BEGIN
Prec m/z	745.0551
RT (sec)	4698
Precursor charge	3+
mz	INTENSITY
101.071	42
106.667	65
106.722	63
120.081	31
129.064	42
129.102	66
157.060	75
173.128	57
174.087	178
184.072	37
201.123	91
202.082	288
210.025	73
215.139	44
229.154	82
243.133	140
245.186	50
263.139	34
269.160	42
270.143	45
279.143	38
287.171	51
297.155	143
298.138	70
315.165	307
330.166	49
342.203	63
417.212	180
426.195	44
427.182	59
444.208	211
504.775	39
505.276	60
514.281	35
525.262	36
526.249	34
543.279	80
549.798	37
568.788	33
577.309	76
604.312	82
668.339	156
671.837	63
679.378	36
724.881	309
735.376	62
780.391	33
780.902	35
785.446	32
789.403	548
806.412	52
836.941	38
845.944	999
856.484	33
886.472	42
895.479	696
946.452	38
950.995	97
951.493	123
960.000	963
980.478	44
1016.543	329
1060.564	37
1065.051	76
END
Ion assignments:
  577.309 y5
  735.376 y7
  806.412 y8
  980.478 y10
  568.788 y11 2+
  604.312 y12 2+
  668.339 y13 2+
  724.881 y14 2+
  789.403 y15 2+
  845.944 y16 2+
  895.479 y17 2+
  960.000 y18 2+
  1016.543 y19 2+
  202.082 b2
  315.165 b3
  444.208 b4
  543.279 b5
  780.391 y15-H2O 2+
  836.941 y16-H2O 2+
  886.472 y17-H2O 2+
  950.995 y18-H2O 2+
  951.493 y18-NH3 2+
  184.072 b2-H2O
  297.155 b3-H2O
  298.138 b3-NH3
  426.195 b4-H2O
  427.182 b4-NH3
  525.262 b5-H2O
  526.249 b5-NH3
  174.087 a2
  287.171 a3
  129.064 internal AG
  173.128 internal SL-CO
  201.123 internal SL
  215.139 internal LE-CO
  243.133 internal LE
  270.143 internal TPA
  330.166 internal SLE
  342.203 internal LEV
  101.071 Q immonium
Top candidate: NSLEVIEIQARSSAGTPARAY
Probability: 99%
Modifications: none; Elemental formula: C95H157N29O33; Monoisotopic mass: 2232.1499 Da; Precursor mass error: -2.9 ppm; Matched intensity: 84%; Bonds covered: 13 of 20; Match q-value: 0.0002; Protein's organism: Homo sapiens; Order not shown by the fragments: N1-S2, G15-T16, P17-Y21

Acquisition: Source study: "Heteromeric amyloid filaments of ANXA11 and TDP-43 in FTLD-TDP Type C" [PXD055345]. Sample organism: Homo sapiens. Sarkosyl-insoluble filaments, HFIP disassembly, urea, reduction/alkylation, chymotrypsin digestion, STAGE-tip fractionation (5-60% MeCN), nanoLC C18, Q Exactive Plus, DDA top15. Conditions of this sample: material: prefrontal cortex, sarkosyl-insoluble filament extract; clinical group: FTLD-TDP type C; extract: sarkosyl-insoluble, chymotrypsin digest; fraction: 4. Protein digestion was performed with chymotrypsin. Instrument: Q Exactive Plus; fragmentation: HCD.